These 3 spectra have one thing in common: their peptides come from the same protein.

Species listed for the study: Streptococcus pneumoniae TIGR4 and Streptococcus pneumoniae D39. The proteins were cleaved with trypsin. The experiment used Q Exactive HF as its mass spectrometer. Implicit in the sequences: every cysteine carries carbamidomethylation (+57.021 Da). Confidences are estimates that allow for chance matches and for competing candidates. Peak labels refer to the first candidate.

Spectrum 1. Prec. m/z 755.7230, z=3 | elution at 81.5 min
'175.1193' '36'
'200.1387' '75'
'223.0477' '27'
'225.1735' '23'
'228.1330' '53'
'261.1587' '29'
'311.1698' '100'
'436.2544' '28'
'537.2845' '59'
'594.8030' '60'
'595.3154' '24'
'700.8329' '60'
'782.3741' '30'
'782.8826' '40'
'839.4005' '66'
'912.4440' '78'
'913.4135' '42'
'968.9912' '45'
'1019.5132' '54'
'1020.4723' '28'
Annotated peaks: y1 (175.1193), y7++ (436.2544), y9++ (537.2845), y10++ (594.8030), y12++ (700.8329), y13++ (782.3741), y15++ (912.4440), y16++ (968.9912), y17++ (1019.5132), b2 (228.1330), b3-H2O (311.1698), a2 (200.1387), int LF (261.1587), y13++ 13C (782.8826)
Sequence: NLTLFLYPDDSDRQGELLR [0.99]

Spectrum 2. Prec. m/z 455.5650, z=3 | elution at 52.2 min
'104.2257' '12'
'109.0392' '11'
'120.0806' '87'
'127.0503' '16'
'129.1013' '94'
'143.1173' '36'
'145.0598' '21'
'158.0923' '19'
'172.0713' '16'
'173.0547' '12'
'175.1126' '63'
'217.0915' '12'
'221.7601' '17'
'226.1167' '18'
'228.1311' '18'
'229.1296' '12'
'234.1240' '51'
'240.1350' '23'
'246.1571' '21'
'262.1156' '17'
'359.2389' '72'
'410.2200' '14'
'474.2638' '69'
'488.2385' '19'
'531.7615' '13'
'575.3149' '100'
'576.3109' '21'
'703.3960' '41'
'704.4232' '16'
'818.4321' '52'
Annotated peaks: y2 (246.1571), y3 (359.2389), y4 (474.2638), y5 (575.3149), y6 (703.3960), y7 (818.4321), b2 (173.0547), y1-NH3 (158.0923), y2-NH3 (229.1296), y9-NH3++ (531.7615), a2 (145.0598), int IN (228.1311), int NF-CO (234.1240), int NF (262.1156), Imm-F (120.0806)
Sequence: DGINFDKTDIAR [0.99]

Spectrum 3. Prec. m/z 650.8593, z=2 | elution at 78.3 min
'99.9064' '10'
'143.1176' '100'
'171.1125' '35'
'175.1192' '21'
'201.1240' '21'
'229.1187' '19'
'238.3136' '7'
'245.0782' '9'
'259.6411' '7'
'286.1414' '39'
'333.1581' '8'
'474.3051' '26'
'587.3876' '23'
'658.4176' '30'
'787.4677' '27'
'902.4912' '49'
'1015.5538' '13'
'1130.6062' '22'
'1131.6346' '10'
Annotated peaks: y1 (175.1192), y4 (474.3051), y5 (587.3876), y6 (658.4176), y7 (787.4677), y8 (902.4912), y10 (1130.6062), b2 (171.1125), b3 (286.1414), a2 (143.1176), int IS (201.1240), int ID (229.1187), int DE (245.0782)
Sequence: GIDLDEAISIVR [0.99]

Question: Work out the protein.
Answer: Maltodextrin phosphorylase (malP, P29849, Streptococcus pneumoniae).

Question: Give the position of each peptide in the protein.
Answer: DGINFDKTDIAR (206-217), NLTLFLYPDDSDRQGELLR (218-236), GIDLDEAISIVR (293-304).

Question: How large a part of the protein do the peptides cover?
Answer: 6%, that is 43 of 752 residues.